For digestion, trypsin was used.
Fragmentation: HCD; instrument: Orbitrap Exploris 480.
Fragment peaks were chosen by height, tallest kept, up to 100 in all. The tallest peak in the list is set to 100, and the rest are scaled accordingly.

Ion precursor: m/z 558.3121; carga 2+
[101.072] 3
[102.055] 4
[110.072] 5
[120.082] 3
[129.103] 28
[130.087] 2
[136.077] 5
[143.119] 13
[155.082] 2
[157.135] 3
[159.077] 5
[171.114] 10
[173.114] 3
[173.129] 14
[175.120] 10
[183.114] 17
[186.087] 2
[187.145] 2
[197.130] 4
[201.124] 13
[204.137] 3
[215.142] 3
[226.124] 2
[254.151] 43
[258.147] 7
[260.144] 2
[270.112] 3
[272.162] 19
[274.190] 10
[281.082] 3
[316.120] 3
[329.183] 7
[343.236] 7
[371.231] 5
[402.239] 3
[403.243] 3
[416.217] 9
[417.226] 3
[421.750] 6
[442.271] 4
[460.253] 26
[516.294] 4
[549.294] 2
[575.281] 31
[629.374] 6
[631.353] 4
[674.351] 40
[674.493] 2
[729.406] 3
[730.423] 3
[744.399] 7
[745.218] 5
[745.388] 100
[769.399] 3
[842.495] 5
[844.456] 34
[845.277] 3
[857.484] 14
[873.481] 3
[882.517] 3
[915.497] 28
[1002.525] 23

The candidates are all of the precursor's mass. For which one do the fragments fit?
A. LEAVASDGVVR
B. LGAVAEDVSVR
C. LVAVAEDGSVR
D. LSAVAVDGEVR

D, namely LSAVAVDGEVR. Count the b and y ions that match: 4 for A, 4 for B, 3 for C and 13 for D.

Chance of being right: 0.99
Fragment matches: 745.388 -> y7, 254.151 -> b3-H2O, 674.351 -> y6, 844.456 -> y8, 575.281 -> y5, 915.497 -> y9, 460.253 -> y4, 1002.525 -> y10, 272.162 -> b3, 183.114 -> b2-H2O, 173.129 -> a2, 143.119 -> internal AV-CO, 201.124 -> b2, 171.114 -> internal AV, 274.190 -> y2, 175.120 -> y1, 343.236 -> a4, 329.183 -> internal SAVA, 258.147 -> internal SAV, 159.077 -> internal SA, 371.231 -> b4, 102.055 -> imm(E), 442.271 -> b5